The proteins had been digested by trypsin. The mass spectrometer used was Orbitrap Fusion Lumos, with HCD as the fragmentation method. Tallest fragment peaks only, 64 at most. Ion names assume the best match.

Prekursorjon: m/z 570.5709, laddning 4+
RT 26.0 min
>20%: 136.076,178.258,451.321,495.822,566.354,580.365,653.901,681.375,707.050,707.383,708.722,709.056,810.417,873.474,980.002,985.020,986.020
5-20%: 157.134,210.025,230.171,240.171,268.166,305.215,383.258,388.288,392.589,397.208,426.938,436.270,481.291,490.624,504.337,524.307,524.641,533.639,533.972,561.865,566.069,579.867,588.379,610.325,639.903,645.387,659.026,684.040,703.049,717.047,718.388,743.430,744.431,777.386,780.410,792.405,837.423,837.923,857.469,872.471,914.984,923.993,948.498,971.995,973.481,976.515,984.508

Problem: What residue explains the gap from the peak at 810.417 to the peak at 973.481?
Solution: A gap of 163.064 fits tyrosine (Y), residue mass 163.063.

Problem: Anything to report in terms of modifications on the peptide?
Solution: Yes. Mods: a TMTpro tag on the N-terminus, a TMTpro tag on K2, deamidation on N9 and a TMTpro tag on K11.

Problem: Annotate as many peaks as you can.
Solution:
ion	m/z
y1 +K(+304.21)	451.32
y2 +D	566.35
y3 +N(+0.98)	681.38
y4 +E	810.42
y5 +Y	973.48
b3++ +(+304.21)-RK(+304.21)N	504.34
b5++ +PA	588.38
b5+++	392.59
b6++ +M	653.90
b6+++	436.27
b7+++ +Y	490.62
b8+++ +E	533.64
b9++ +N(+0.98)	857.47
b10++ +D	914.98
b10+++	610.33
y4-H2O	792.41
b3-NH3++	495.82
b5-NH3++	579.87
b6-NH3++	645.39
precursor-H2O++++	566.07
Y immonium	136.08
tag ion	305.22
b8+++ isotope	533.97
b5-NH3++ isotope	580.37

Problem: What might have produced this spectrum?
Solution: (+304.21)-RK(+304.21)NPAMYEN(+0.98)DK(+304.21)
Estimated confidence: firm

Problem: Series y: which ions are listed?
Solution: y1, y2, y3, y4 and y5.

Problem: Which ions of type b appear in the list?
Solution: b3, b5, b6, b7, b8, b9 and b10.

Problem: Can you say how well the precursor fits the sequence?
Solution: Calculated m/z 570.5713 implies an error of -0.7 ppm.

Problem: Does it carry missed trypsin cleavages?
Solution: Number missed: 2, directly after R1 and K2.